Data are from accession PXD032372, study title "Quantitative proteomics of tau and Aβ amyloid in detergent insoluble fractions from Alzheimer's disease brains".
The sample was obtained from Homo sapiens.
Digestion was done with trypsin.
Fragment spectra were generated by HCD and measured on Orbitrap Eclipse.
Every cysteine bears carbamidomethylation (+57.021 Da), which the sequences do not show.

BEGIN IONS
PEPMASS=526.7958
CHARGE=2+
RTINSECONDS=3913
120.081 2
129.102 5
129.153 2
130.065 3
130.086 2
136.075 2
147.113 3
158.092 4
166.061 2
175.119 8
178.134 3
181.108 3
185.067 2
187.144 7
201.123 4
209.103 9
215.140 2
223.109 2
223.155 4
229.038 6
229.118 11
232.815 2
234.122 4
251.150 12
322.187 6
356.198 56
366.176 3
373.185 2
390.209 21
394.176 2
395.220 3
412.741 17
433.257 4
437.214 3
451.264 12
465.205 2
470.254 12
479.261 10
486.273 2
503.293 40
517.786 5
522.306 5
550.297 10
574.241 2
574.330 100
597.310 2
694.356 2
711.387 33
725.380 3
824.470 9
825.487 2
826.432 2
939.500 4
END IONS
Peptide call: LDLHALGSAR
Posterior probability: 99%
Molecular formula: C45H77N15O14
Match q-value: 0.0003
Protein match: Ferritin light chain (FTL, P02792)
Position in protein: 112-121
Organism: Homo sapiens
Measured neutral mass: 1051.577 Da
Order not fixed by the main ion series: G7-A9
Matched peaks: 175.119 = y1+; 390.209 = y4+; 503.293 = y5+; 574.330 = y6+; 711.387 = y7+; 356.198 = y7++; 824.470 = y8+; 412.741 = y8++; 939.500 = y9+; 470.254 = y9++; 229.118 = b2+; 479.261 = b4+; 550.297 = b5+; 158.092 = y1-NH3+; 373.185 = y4-NH3+; 694.356 = y7-NH3+; 395.220 = b8-H2O++; 201.123 = a2+; 451.264 = a4+; 522.306 = a5+; 517.786 = p-H2O++; 181.108 = internal HA-CO; 209.103 = internal HA; 223.155 = internal LH-CO; 251.150 = internal LH; 322.187 = internal LHA; 366.176 = internal DLH; 437.214 = internal DLHA